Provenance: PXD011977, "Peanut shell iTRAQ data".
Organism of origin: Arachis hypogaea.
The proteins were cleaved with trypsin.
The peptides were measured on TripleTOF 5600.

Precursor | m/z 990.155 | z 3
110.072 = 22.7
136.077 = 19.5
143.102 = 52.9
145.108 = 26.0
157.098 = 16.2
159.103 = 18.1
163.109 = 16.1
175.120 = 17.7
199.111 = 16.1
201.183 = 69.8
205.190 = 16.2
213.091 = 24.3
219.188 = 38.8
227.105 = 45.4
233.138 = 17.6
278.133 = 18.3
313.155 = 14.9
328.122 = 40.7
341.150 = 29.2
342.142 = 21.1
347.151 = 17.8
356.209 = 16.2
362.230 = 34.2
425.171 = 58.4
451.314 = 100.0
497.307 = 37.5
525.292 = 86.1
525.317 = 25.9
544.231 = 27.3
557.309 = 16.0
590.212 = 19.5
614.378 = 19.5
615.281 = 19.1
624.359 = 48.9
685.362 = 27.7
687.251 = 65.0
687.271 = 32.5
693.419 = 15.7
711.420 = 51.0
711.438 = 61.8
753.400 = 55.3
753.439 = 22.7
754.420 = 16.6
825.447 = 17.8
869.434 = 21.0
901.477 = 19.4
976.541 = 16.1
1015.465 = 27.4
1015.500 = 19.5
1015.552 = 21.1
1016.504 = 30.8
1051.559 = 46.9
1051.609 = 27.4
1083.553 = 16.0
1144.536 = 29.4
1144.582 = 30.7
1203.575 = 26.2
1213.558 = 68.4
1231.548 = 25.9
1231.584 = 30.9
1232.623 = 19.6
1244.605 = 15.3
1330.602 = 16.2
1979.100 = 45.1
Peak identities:
451.314 y1
614.378 y2
711.438 y3
1051.559 y6
362.230 b1
525.292 b2
624.359 b3
753.400 b4
1015.500 b6
1144.536 b7
1231.584 b8
693.419 y3-H2O
1213.558 b8-H2O
497.307 a2
1203.575 a8
687.251 int(PPDDFD)
136.077 imm(Y)
Rank 1: [+304.2054]-GYVEFDESPPDDFDPENPYK[+304.2054] 0.99
Modifications: an iTRAQ 8-plex tag on the N-terminus and an iTRAQ 8-plex tag on K20
Molecular formula: C121[13C]14H190N28[15N]2O45
Calculated monoisotopic mass: 2967.3912 Da